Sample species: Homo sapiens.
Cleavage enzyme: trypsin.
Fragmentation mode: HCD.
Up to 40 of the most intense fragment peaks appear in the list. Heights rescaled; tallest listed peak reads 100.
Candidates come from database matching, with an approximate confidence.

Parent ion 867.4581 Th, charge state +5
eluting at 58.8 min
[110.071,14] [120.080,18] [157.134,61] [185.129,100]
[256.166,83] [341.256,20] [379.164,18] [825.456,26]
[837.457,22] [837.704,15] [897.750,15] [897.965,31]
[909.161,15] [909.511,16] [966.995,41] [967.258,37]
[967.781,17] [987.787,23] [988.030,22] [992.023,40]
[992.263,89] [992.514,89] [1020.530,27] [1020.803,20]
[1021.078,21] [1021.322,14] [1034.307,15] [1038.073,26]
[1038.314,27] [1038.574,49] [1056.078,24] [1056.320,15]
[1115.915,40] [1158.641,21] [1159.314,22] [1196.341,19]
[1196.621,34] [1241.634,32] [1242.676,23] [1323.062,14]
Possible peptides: {"LAALTNYLQPQLDWQARGRGELVTHFLTTDVDSLSYLK": "60%"}
Measured neutral mass: 4332.254 Da
Interpreted peaks:
[110.071,14](Imm-H) [120.080,18](Imm-F) [157.134,61](a2) [185.129,100](b2)
[256.166,83](b3) [341.256,20](?) [379.164,18](int TNY) [825.456,26](?)
[837.457,22](?) [837.704,15](?) [897.750,15](?) [897.965,31](?)
[909.161,15](?) [909.511,16](?) [966.995,41](?) [967.258,37](?)
[967.781,17](?) [987.787,23](?) [988.030,22](?) [992.023,40](b17(2+))
[992.263,89](?) [992.514,89](?) [1020.530,27](b18(2+)) [1020.803,20](?)
[1021.078,21](?) [1021.322,14](?) [1034.307,15](?) [1038.073,26](?)
[1038.314,27](?) [1038.574,49](?) [1056.078,24](?) [1056.320,15](?)
[1115.915,40](y29(3+)) [1158.641,21](?) [1159.314,22](?) [1196.341,19](?)
[1196.621,34](b11-17) [1241.634,32](y11) [1242.676,23](?) [1323.062,14](?)